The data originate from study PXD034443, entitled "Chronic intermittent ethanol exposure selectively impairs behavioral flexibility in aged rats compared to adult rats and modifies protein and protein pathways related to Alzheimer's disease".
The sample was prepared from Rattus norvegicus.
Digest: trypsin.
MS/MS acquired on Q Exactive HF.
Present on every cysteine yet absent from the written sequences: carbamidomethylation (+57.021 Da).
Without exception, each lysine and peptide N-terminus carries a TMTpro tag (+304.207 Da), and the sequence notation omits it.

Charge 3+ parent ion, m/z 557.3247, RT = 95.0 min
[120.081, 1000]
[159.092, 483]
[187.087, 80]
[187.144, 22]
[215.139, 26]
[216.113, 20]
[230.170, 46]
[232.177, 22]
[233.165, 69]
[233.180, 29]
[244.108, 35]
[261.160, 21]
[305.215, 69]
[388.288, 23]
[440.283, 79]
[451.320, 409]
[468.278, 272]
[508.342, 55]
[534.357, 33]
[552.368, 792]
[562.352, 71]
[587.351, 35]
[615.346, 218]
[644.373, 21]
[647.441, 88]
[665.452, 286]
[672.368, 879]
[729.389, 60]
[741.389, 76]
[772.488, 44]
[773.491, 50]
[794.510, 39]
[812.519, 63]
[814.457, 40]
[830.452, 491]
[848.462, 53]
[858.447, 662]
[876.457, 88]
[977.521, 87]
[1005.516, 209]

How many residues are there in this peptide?
Length: 8 residues.

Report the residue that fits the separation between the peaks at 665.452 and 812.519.
With a residue mass of 147.068, phenylalanine (F) matches the gap of 147.067.

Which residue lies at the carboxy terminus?
K (lysine).

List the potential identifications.
YFGWFLTK - 99%

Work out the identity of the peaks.
120.08,F immonium
159.09,W immonium
187.14,internal LT-CO
215.14,internal LT
216.11,internal GW-CO
233.17,internal FL-CO
244.11,internal GW
261.16,internal FL
305.22,tag ion
440.28,a1
451.32,y1
468.28,b1
534.36,y2-H2O
552.37,y2
587.35,a2
615.35,b2
644.37,a3
647.44,y3-H2O
665.45,y3
672.37,b3
794.51,y4-H2O
812.52,y4
830.45,a4
858.45,b4
977.52,a5
1005.52,b5

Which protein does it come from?
2',3'-cyclic-nucleotide 3'-phosphodiesterase (Cnp, P13233), residues 188 to 195.

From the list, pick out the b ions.
b1, b2, b3, b4 and b5.

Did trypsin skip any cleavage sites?
No, none.